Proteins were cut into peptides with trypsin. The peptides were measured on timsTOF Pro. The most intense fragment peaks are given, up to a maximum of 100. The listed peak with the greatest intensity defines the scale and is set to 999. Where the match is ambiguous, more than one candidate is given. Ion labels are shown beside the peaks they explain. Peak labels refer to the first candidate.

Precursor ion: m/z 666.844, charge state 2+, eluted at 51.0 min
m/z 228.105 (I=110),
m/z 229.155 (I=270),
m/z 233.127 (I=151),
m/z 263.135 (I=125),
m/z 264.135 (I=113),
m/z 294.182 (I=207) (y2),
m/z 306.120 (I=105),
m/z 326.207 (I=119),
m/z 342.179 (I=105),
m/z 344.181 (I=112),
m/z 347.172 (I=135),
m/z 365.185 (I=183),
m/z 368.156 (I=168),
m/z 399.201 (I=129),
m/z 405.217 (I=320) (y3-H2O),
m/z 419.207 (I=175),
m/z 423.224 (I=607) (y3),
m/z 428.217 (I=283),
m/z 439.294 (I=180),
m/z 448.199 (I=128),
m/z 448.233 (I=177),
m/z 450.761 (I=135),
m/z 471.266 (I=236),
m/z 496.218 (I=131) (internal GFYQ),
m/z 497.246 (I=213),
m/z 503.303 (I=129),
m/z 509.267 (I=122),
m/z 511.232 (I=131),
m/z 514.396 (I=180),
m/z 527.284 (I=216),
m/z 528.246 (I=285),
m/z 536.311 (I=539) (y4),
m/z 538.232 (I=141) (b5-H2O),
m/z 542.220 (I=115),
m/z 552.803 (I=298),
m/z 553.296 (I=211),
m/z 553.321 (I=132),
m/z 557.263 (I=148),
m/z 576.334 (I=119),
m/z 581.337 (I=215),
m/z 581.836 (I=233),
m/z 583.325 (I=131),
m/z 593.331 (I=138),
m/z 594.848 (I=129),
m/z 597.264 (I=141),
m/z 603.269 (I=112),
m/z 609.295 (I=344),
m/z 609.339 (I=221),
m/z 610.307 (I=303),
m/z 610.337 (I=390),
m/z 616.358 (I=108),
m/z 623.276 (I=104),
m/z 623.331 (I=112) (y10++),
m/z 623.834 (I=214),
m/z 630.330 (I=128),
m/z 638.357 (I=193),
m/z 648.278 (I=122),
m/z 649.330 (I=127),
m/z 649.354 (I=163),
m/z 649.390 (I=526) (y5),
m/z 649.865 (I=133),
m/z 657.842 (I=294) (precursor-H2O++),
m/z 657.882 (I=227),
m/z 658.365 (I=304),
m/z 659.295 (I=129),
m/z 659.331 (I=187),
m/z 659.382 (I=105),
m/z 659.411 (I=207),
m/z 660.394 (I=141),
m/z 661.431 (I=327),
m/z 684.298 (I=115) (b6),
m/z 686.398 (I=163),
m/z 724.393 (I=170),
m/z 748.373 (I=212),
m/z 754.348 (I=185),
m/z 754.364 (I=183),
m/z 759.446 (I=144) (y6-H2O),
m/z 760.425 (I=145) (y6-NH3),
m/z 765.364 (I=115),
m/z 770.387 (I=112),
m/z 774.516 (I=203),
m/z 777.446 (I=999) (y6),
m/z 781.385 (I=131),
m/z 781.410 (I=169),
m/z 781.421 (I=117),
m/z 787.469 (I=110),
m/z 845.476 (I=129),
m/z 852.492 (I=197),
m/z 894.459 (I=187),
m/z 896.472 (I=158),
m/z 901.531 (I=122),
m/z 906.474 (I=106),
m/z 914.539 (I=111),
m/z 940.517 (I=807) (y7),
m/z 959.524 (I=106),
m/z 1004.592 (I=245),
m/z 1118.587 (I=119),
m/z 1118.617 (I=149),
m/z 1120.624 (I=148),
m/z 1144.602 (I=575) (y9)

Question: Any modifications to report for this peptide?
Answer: No, there is none to report.

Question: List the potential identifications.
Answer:
#1 STGFYQLIEFK (firm, 99%)

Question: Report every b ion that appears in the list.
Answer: b6.

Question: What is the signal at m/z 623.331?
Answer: Identity of m/z 623.331: y10++ - the last 10 residues (TGFYQLIEFK), charge 2+.

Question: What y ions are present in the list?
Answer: y2, y3, y4, y5, y6, y7, y9 and y10.